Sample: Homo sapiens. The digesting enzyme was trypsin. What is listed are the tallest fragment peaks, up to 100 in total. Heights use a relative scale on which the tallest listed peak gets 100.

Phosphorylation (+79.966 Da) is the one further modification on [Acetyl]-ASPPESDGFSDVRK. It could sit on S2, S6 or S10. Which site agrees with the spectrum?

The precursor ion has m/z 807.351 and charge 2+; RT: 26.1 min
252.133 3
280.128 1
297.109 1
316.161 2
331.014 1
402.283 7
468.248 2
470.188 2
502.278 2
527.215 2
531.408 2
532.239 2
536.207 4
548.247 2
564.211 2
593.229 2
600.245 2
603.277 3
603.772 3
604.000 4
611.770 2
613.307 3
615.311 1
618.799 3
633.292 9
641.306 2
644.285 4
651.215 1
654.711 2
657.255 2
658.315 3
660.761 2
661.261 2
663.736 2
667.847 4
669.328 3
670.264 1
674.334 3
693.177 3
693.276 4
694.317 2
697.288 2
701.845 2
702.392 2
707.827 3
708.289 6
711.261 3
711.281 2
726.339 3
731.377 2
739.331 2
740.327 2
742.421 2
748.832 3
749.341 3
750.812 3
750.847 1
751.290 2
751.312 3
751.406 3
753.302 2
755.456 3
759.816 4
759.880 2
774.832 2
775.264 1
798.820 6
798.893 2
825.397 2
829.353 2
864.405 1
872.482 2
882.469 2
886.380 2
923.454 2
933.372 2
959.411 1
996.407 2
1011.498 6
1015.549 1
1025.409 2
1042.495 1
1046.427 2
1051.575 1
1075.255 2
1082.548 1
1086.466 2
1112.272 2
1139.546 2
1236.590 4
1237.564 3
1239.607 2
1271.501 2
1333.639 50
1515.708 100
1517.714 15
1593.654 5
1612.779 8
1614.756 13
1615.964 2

Placement on S2 fits y(11)^2+ at 618.799, y(11) at 1236.590 and y(12) at 1333.639; placement on S6 does not. y(6) at 751.406, y(11) at 1236.590 and y(12) at 1333.639: consistent with S2, not with S10. The site is S2, that is, [Acetyl]-AS[Phospho]PPESDGFSDVRK.

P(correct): 99%
Labelled peaks:
- y(12), 1333.639
- y(3), 402.283
- b(7)-H3PO4, 708.289
- precursor-NH3^2+, 798.820
- y(11), 1236.590
- y(6), 751.406
- y(13)^2+ isotope, 751.312
- y(11)^2+, 618.799
- y(13)^2+, 750.812
- y(12)-H2O^2+, 658.315
- y(13)-H3PO4^2+, 701.845
- y(8), 923.454
- y(10), 1139.546
- b(3)-H3PO4, 280.128